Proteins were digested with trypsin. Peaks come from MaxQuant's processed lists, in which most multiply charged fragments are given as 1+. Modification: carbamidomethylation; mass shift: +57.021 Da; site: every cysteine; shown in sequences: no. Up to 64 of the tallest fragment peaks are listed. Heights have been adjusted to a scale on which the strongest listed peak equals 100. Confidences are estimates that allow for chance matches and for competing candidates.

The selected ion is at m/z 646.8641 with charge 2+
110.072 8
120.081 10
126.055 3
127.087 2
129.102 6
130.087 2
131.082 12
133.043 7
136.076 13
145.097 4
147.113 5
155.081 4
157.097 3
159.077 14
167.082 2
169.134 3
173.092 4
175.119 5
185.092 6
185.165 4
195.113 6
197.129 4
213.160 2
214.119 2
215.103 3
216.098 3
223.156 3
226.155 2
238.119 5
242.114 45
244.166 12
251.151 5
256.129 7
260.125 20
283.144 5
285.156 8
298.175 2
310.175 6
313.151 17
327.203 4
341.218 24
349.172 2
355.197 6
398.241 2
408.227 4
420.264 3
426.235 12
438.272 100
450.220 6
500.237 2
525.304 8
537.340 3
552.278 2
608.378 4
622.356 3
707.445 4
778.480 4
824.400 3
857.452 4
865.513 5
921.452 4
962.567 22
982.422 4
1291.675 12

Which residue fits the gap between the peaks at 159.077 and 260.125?
The separation is 101.048, consistent with threonine (T) at residue mass 101.048.

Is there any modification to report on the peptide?
Negative.

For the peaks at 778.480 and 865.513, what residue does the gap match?
Subtraction gives 87.033, which matches the residue mass of serine (S) (87.032).

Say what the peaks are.
y_1+	147.113
y_2+	244.166
y_3+	341.218
y_4+	438.272
y_5+	537.340
y_6+	608.378
y_7+	707.445
y_8+	778.480
y_9+	865.513
y_10+	962.567
b_2+	159.077
b_3+	260.125
y_1-H2O+	129.102
y_1-NH3+	130.087
y_2-H2O+	226.155
b_3-H2O+	242.114
b_4-H2O+	313.151
a_2+	131.082
internal AT-CO	145.097
internal AT-H2O	155.081
internal PS-CO	157.097
internal PS-H2O	167.082
internal VP-CO	169.134
internal AT	173.092
internal PS	185.092
internal PP	195.113
internal VP	197.129
internal APS-H2O	238.119
internal APS	256.129
internal PSAV	355.197
internal PSAVA	426.235
internal PSAVAV	525.304

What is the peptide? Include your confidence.
SATAPSAVAVPPPK 0.99

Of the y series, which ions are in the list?
y1, y2, y3, y4, y5, y6, y7, y8, y9 and y10.

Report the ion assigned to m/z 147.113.
The ion y_1+ gives the peak at m/z 147.113; it corresponds to the last residue (K), charge 1+.